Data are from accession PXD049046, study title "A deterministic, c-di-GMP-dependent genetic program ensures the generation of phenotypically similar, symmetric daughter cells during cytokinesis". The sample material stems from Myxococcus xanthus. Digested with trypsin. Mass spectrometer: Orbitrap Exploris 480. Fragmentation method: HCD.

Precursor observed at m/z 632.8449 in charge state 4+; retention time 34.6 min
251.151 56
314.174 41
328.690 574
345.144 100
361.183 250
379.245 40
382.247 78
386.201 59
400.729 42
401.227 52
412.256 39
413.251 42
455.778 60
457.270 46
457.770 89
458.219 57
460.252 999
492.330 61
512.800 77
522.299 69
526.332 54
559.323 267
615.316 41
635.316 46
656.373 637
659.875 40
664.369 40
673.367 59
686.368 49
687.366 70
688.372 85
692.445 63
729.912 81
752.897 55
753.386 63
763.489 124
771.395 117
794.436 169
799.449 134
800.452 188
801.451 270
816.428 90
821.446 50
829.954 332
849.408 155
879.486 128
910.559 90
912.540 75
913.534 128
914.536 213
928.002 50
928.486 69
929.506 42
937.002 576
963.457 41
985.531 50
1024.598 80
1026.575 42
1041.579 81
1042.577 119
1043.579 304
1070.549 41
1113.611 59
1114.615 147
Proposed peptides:
1) KLHLSLAFNPSHLEAVDPVVEGR: 0.99
Modifications: none
Formula: C114H182N32O33
Theoretical neutral mass: 2527.3547 Da
Precursor mass error: -1.7 ppm
Share of listed intensity explained: 65%
Observed mass: 2527.350 Da
Fragment annotation:
- 361.183: y3
- 460.252: y4
- 559.323: y5
- 656.373: y6
- 328.690: y6^2+
- 771.395: y7
- 386.201: y7^2+
- 1070.549: y10
- 752.897: y14^2+
- 379.245: b3
- 492.330: b4
- 692.445: b6
- 763.489: b7
- 382.247: b7^2+
- 910.559: b8
- 455.778: b8^2+
- 1024.598: b9
- 512.800: b9^2+
- 673.367: b12^2+
- 729.912: b13^2+
- 794.436: b14^2+
- 829.954: b15^2+
- 879.486: b16^2+
- 937.002: b17^2+
- 985.531: b18^2+
- 753.386: y7-H2O
- 664.369: b12-H2O^2+
- 821.446: b15-NH3^2+
- 928.002: b17-H2O^2+
- 928.486: b17-NH3^2+
- 251.151: int(LH)
- 314.174: int(LEA)
- 635.316: int(PSHLEA)